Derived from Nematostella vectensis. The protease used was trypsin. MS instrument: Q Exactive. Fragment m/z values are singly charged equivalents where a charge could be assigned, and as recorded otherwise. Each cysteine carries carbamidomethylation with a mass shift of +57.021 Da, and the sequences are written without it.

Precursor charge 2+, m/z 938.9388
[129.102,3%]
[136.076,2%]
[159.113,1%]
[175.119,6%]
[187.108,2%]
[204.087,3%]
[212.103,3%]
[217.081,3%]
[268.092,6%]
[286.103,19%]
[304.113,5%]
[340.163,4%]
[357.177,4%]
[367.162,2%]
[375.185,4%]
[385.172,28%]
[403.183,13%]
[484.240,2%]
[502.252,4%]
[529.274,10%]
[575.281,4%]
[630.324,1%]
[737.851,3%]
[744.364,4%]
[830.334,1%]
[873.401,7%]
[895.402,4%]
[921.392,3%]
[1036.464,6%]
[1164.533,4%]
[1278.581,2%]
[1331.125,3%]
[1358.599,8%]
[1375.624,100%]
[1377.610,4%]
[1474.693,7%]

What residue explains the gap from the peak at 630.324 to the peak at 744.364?
Measured gap 114.040 versus residue mass 114.043: a match to asparagine (N).

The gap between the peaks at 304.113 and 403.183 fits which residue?
The spacing of 99.070 matches valine (V), whose residue mass is 99.068.

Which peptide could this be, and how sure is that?
1. DTSVVPNQYENTPAADR (99%)

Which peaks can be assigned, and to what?
1375.624 → y12
385.172 → b4-H2O
286.103 → b3-H2O
403.183 → b4
529.274 → y5
1358.599 → y12-NH3
873.401 → y8
1474.693 → y13
175.119 → y1
1036.464 → y9
304.113 → b3
1164.533 → y10
502.252 → b5
375.185 → a4
340.163 → int PNQ
744.364 → y7
217.081 → b2
737.851 → y13 2+
212.103 → int PN
136.076 → Y immonium
484.240 → b5-H2O
1278.581 → y11
187.108 → int SV
159.113 → int SV-CO
630.324 → y6

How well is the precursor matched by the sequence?
Compared with the calculated m/z (938.9372), the error amounts to +1.7 ppm.

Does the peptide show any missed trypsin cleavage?
None were missed.